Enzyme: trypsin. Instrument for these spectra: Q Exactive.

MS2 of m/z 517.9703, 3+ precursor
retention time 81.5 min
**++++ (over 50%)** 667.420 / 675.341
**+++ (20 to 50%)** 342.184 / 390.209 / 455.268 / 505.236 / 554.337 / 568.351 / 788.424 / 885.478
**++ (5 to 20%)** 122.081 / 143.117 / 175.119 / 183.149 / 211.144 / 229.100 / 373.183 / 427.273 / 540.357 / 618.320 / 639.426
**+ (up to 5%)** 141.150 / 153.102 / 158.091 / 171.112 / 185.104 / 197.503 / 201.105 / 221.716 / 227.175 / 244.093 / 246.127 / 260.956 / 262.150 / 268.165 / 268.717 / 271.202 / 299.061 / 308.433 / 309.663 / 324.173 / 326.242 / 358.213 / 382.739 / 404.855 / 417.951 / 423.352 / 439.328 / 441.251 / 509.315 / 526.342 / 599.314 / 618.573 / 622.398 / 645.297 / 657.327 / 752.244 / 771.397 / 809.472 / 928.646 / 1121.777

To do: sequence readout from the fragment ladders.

The precursor at m/z 517.9703, charge 3+, has a neutral mass of 1550.889 Da.

y ions, from the C-terminus, starting at water plus a proton (19.018):
y1 175.119: +156.101 = R
y2 262.150: +87.031 = S
y3 390.209: +128.059 = Q
y4 505.236: +115.027 = D
y5 618.320: +113.084 = L/I
y6 675.341: +57.021 = G
y7 788.424: +113.083 = L/I
y8 885.478: +97.054 = P
From the last y ion to the intact peptide (MH+): 666.42 = unidentified residues

Stepping through the b ions from the N-terminus, beginning from a proton (1.007):
b2 211.144: +210.137 = a gap that could be L/I + P
b3 342.184: +131.040 = M
b4 455.268: +113.084 = L/I
b5 568.351: +113.083 = L/I
b6 667.420: +99.069 = V

What the steps support is [210.137 Da]MLLVPLGLDQSR; they leave the rest open. L stands for leucine or isoleucine, which have the same mass.

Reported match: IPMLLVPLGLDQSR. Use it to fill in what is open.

The gap of 210.137 is IP, calculated 210.137.
Its calculated mass is 1550.885 Da, and the precursor gives 1550.889.

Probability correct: 0.99
Annotation: internal LG-CO 143.117, y(1)-NH3 158.091, internal LG 171.112, y(1) 175.119, a(2) 183.149, internal PM-CO 201.105, b(2) 211.144, internal LL 227.175, internal PM 229.100, internal DQ 244.093, y(2) 262.150, internal PLG 268.165, y(5)++ 309.663, b(3)-H2O 324.173, internal LLV 326.242, b(3) 342.184, internal MLL 358.213, y(3)-NH3 373.183, y(3) 390.209, a(4) 427.273, b(4) 455.268, y(4) 505.236, a(5) 540.357, internal PMLLV 554.337, b(5) 568.351, y(5) 618.320, a(6) 639.426, y(6)-H2O 657.327, b(6) 667.420, y(6) 675.341, y(7)-NH3 771.397, y(7) 788.424, y(8) 885.478